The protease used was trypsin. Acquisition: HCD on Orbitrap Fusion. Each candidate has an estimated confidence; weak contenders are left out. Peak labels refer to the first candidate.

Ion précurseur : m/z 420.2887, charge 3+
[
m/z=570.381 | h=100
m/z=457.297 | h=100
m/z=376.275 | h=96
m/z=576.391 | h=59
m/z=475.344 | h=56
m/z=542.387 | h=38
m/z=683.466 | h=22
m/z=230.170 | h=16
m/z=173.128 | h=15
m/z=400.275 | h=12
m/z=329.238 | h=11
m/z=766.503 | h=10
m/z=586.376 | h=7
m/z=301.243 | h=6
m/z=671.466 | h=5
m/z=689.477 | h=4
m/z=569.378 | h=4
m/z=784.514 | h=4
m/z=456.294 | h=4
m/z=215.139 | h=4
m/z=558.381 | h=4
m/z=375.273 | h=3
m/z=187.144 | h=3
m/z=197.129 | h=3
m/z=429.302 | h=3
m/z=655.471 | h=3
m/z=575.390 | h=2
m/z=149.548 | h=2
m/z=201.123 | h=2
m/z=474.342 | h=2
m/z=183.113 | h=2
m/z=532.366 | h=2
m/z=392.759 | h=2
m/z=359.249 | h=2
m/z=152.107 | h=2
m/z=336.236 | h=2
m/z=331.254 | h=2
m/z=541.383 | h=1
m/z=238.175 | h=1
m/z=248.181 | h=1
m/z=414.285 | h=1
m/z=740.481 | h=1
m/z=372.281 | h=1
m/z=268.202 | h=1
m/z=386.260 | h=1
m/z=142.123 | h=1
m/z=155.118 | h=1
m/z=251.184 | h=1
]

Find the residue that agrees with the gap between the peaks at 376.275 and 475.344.
The separation is 99.069, consistent with valine (V) at residue mass 99.068.

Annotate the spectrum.
  173.128 int TV-CO
  183.113 int TV-H2O
  187.144 int LT-CO
  197.129 int LT-H2O
  201.123 int TV
  215.139 int LT
  230.170 tag ion
  238.175 y2^2+
  301.243 a1
  329.238 b1
  336.236 y4-H2O^2+
  359.249 y1-NH3
  372.281 a2
  376.275 y1
  400.275 b2
  414.285 parent-H2O^3+
  429.302 a3
  457.297 b3
  475.344 y2
  542.387 a4
  558.381 y3-H2O
  570.381 b4
  576.391 y3
  655.471 a5
  671.466 y4-H2O
  683.466 b5
  689.477 y4
  766.503 b6-H2O
  784.514 b6

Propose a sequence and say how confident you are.
[TMT6plex]-VAGILTVK[TMT6plex] [secure]